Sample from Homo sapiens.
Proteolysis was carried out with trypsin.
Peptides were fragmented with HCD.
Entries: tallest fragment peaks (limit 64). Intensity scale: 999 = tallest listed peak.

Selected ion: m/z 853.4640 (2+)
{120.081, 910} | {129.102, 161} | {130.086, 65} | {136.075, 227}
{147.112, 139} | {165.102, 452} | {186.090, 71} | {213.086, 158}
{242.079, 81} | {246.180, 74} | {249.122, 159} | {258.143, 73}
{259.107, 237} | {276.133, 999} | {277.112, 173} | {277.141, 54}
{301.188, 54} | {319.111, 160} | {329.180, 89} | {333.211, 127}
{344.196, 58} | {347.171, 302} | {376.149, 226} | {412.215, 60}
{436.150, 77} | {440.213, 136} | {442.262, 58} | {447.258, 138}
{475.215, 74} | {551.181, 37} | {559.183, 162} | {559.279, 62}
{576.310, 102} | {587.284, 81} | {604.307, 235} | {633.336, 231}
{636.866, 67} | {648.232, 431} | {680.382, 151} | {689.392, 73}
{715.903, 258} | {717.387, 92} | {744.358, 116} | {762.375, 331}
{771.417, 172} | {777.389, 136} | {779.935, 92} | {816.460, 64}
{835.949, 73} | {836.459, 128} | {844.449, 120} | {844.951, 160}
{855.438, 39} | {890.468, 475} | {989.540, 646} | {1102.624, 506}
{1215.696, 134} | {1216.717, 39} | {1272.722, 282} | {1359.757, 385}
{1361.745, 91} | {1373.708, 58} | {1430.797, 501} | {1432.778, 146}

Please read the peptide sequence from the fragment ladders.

Neutral mass 1704.913 Da (precursor m/z 853.4640, 2+).

y ladder, read from the C-terminal end, beginning with water plus a proton (19.018):
y1 147.112: +128.094 = K
y2 246.180: +99.068 = V
y3 333.211: +87.031 = S
y4 447.258: +114.047 = N
y5 633.336: +186.078 = W
y6 762.375: +129.039 = E
y7 890.468: +128.093 = K
y8 989.540: +99.072 = V
y9 1102.624: +113.084 = L/I
y10 1215.696: +113.072 = L/I
y11 1272.722: +57.026 = G
y12 1359.757: +87.035 = S
y13 1430.797: +71.040 = A
What remains between the final y ion and the whole peptide (MH+)? 275.12 = a gap that fits F + Q, or K + M(+15.99) (order open)

b series, N-terminal end first, starting from the mass of a proton (1.007):
b2 276.133: +275.126 = a gap that fits F + Q, or K + M(+15.99) (order open)
b3 347.171: +71.038 = A
b? 604.307: +257.136 = a gap that fits A + W, or E + K, or R + T (order open)
b? 717.387: +113.080 = L/I
b? 816.460: +99.073 = V
b? 1373.708: +557.248 = unidentified residues
MH+ - H2O - last b ion: 314.20 = unidentified residues

The steps fix <275.126>ASGLLVKEWNSVK, where a mass stands for residues that they leave open. Mass does not tell L from I, so L stands for either.

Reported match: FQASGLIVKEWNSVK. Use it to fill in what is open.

FQ weighs 275.127, for the gap of 275.126.
Calculated mass 1704.920 Da; observed 1704.913 Da.

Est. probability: 99%
Ions assigned:
* 147.112 = y(1)
* 246.180 = y(2)
* 333.211 = y(3)
* 447.258 = y(4)
* 633.336 = y(5)
* 762.375 = y(6)
* 890.468 = y(7)
* 989.540 = y(8)
* 1102.624 = y(9)
* 1215.696 = y(10)
* 1272.722 = y(11)
* 636.866 = y(11)^2
* 1359.757 = y(12)
* 680.382 = y(12)^2
* 1430.797 = y(13)
* 715.903 = y(13)^2
* 779.935 = y(14)^2
* 276.133 = b(2)
* 347.171 = b(3)
* 604.307 = b(6)
* 717.387 = b(7)
* 816.460 = b(8)
* 1373.708 = b(12)
* 129.102 = y(1)-18
* 130.086 = y(1)-17
* 744.358 = y(6)-18
* 259.107 = b(2)-17
* 587.284 = b(6)-17
* 771.417 = b(14)-18^2
* 576.310 = a(6)
* 689.392 = a(7)
* 844.449 = p-18^2
* 844.951 = p-17^2
* 258.143 = internal-KE
* 329.180 = internal-ASGL
* 120.081 = imm F